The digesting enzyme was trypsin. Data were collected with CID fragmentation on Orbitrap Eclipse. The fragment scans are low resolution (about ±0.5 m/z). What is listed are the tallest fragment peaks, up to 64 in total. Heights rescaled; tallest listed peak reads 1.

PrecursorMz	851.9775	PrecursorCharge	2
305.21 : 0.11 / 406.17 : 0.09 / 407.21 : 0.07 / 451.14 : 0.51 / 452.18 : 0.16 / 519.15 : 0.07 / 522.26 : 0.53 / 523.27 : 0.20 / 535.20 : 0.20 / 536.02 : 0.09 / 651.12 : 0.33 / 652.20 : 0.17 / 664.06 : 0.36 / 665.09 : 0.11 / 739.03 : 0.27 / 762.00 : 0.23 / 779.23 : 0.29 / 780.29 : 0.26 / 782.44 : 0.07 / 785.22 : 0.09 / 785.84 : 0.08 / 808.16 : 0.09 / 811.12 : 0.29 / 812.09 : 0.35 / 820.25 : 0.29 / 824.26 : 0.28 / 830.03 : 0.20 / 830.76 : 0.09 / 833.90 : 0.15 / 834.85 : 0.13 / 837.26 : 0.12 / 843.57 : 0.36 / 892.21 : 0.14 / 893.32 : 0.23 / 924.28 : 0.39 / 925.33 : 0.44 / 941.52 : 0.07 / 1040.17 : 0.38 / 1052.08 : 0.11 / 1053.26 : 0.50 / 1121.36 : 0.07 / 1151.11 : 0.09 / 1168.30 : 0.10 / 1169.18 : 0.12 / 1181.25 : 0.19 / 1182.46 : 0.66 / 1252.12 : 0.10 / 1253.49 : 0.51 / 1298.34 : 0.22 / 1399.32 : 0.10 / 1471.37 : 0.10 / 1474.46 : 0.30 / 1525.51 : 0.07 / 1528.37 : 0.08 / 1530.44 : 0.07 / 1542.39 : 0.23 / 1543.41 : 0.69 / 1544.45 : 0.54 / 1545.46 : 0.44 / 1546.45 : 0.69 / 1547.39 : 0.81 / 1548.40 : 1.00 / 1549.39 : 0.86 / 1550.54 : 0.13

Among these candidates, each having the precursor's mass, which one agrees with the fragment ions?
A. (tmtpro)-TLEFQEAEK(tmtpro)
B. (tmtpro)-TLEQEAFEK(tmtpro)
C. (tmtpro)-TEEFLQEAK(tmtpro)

The answer is C, (tmtpro)-TEEFLQEAK(tmtpro). In terms of matched b and y ions, the counts are 6 for A, 3 for B and 13 for C.

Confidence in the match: 99%
Ion assignments:
406.17  b1+
451.14  y1+
452.18  y1+ isotope
522.26  y2+
523.27  y2+ isotope
535.20  b2+
536.02  b2+ isotope
651.12  y3+
652.20  y3+ isotope
664.06  b3+
665.09  b3+ isotope
779.23  y4+
811.12  b4+
892.21  y5+
924.28  b5+
1168.30  y7+
1181.25  b7+